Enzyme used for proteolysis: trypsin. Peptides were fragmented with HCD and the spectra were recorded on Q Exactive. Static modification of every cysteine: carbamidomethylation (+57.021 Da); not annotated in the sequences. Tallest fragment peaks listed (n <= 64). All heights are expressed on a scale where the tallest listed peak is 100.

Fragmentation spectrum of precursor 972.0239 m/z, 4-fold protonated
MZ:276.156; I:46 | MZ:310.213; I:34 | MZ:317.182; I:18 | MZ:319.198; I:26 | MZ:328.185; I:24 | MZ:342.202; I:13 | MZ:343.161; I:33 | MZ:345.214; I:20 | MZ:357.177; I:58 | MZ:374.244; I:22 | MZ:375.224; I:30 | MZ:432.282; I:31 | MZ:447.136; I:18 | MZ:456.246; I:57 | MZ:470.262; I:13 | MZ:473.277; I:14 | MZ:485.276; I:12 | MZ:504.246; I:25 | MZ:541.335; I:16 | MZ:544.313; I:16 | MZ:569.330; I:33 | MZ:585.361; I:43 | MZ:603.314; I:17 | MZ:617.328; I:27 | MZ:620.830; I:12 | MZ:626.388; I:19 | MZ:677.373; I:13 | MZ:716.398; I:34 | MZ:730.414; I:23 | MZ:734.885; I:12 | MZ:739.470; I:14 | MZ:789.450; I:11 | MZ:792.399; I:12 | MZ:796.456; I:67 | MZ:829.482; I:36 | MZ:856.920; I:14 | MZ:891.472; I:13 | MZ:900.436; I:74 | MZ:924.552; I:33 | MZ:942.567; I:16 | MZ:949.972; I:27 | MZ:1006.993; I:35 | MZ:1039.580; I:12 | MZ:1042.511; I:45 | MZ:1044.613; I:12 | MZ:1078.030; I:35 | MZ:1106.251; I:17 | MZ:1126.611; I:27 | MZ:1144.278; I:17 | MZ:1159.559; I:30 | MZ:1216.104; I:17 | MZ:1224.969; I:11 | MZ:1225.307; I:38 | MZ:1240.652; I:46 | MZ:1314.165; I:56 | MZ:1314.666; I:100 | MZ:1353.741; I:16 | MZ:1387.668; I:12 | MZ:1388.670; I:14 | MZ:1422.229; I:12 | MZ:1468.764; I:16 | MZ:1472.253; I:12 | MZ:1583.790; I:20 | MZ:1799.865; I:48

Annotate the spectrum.
y2 = 276.16, internal-PVL = 310.21, internal-TSK = 317.18, b3 = 328.19, internal-LVE = 342.20, internal-VDQ = 343.16, internal-DQL = 357.18, internal-LFL = 374.24, y3 = 375.22, internal-SEDD = 447.14, b4 = 456.25, internal-PVLY = 473.28, internal-DQLF = 504.25, a5 = 541.34, internal-PVLYA = 544.31, b5 = 569.33, y5 = 585.36, y11 2+ = 620.83, y12 2+ = 677.37, b6 = 716.40, y13 2+ = 734.89, y14 2+ = 792.40, y7 = 796.46, b7 = 829.48, y15 2+ = 856.92, y16 2+ = 900.44, y8 = 924.55, b8 = 942.57, y17 2+ = 949.97, y18 2+ = 1006.99, y9 = 1039.58, y19 2+ = 1042.51, y20 2+ = 1078.03, y30 3+ = 1106.25, y10 = 1126.61, y21 2+ = 1159.56, y22 2+ = 1216.10, y33 3+ = 1224.97, y33 3+ 13C = 1225.31, y11 = 1240.65, y24 2+ = 1314.17, y24 2+ 13C = 1314.67, y12 = 1353.74, y13 = 1468.76, y27 2+ = 1472.25, y14 = 1583.79, y16 = 1799.87

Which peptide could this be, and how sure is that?
IVDQLFLLTSKPVLYAANVSEDDINSDKPNPLVEK
Probability correct: 0.99
Other possibilities: -

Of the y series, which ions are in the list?
y2, y3, y5, y7, y8, y9, y10, y11, y12, y13, y14, y15, y16, y17, y18, y19, y20, y21, y22, y24, y27, y30 and y33.

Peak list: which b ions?
b3, b4, b5, b6, b7 and b8.